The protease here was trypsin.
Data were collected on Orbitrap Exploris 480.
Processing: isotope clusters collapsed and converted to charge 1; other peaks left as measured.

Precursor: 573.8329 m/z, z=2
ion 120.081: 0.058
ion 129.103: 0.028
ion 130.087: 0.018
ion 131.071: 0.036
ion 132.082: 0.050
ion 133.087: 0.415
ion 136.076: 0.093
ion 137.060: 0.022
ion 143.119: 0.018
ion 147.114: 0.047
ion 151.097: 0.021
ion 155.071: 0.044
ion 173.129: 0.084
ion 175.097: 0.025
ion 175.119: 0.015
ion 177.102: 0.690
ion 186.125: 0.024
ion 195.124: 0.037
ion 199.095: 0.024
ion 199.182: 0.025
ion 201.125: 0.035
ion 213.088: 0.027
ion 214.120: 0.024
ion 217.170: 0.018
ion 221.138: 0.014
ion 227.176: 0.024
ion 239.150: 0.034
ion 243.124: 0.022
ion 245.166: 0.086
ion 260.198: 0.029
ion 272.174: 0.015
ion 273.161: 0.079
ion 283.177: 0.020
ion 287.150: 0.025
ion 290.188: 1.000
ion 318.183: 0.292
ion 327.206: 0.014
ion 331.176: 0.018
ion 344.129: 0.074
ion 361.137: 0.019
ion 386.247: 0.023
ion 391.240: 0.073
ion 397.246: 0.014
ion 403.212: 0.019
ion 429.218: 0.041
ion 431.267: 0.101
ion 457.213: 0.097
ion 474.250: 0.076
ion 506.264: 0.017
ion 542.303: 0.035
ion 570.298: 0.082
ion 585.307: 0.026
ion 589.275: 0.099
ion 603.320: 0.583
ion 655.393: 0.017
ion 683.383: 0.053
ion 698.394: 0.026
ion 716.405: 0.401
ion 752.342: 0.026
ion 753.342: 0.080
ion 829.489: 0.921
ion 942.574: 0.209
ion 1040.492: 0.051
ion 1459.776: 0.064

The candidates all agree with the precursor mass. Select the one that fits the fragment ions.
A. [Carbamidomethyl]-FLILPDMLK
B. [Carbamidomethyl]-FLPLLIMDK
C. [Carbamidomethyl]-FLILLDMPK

Option: A; peptide: [Carbamidomethyl]-FLILPDMLK. Matched b and y ions per candidate: 10 for A, 5 for B and 7 for C.

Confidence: highly likely
Peak labels:
- Imm-F, 120.08
- y1-H2O, 129.10
- y1-NH3, 130.09
- y1, 147.11
- a1, 177.10
- LI-CO internal, 199.18
- PD internal, 213.09
- LI internal, 227.18
- y2, 260.20
- a2, 290.19
- b2, 318.18
- PDM internal, 344.13
- y3, 391.24
- b3, 431.27
- LPDM internal, 457.21
- y4, 506.26
- y5-H2O, 585.31
- y5, 603.32
- y6-H2O, 698.39
- y6, 716.41
- y7, 829.49
- y8, 942.57